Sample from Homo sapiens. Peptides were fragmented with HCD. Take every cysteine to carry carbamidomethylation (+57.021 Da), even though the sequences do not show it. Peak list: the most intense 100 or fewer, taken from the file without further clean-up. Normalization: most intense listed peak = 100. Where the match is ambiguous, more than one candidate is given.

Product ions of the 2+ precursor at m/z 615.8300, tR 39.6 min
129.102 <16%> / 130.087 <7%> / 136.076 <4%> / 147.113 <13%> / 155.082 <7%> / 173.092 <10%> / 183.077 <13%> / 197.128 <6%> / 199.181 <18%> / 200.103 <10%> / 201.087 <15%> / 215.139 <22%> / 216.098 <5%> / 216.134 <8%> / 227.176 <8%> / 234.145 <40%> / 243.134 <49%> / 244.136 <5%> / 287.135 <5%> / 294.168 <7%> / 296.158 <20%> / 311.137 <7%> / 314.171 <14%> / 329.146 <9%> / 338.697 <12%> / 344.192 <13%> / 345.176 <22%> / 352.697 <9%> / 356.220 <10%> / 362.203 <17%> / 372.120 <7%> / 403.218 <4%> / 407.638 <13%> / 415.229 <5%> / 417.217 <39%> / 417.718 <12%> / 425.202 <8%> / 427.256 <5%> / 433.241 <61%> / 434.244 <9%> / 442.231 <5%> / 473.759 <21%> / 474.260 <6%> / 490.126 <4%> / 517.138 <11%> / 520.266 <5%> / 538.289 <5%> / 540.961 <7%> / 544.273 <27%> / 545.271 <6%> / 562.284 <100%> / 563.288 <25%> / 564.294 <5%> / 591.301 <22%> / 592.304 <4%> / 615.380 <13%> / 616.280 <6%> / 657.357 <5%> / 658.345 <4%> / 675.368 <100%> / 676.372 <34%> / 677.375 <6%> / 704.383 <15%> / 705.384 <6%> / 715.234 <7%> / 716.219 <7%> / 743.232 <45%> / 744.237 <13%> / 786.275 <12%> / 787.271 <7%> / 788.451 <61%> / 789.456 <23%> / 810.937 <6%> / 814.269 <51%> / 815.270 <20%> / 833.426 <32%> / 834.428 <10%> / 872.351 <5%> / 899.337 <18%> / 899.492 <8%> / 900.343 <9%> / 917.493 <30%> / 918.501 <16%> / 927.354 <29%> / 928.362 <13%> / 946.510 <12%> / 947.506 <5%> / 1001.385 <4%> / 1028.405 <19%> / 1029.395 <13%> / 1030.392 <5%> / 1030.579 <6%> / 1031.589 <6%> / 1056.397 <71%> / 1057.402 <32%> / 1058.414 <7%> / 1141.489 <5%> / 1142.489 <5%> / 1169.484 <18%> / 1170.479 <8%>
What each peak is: 129.102 (y1-H2O+), 130.087 (y1-NH3+), 147.113 (y1+), 173.092 (a2+), 183.077 (b2-H2O+), 199.181 (LL-CO internal), 200.103 (AQ internal), 201.087 (b2+), 215.139 (LE-CO internal), 216.098 (QS internal), 216.134 (y2-H2O+), 227.176 (LL internal), 234.145 (y2+), 243.134 (LE internal), 244.136 (LE internal 13C), 287.135 (AQS internal), 296.158 (b3-H2O+), 311.137 (EAQ-H2O internal), 314.171 (b3+), 329.146 (EAQ internal), 344.192 (y3-H2O+), 345.176 (y3-NH3+), 356.220 (LEL internal), 362.203 (y3+), 415.229 (y4-H2O+), 425.202 (b4-H2O+), 427.256 (ALEL internal), 433.241 (y4+), 434.244 (y4+ 13C), 442.231 (LEAQ internal), 538.289 (b5-H2O+), 544.273 (y5-H2O+), 545.271 (y5-H2O+ 13C), 562.284 (y5+), 563.288 (y5+ 13C), 564.294 (y5+ 13C2), 657.357 (y6-H2O+), 658.345 (y6-NH3+), 675.368 (y6+), 676.372 (y6+ 13C), 677.375 (y6+ 13C2), 788.451 (y7+), 789.456 (y7+ 13C), 899.492 (y8-H2O+), 917.493 (y8+), 918.501 (y8+ 13C), 1030.579 (y9+), 1031.589 (y9+ 13C)
Peptide: EALELLEAQSK (90%)
Modifications: none
Error: -4.0 ppm
Cleavages seen: 9 of 10
Species: Homo sapiens
Stretches of unproven order: E1-A2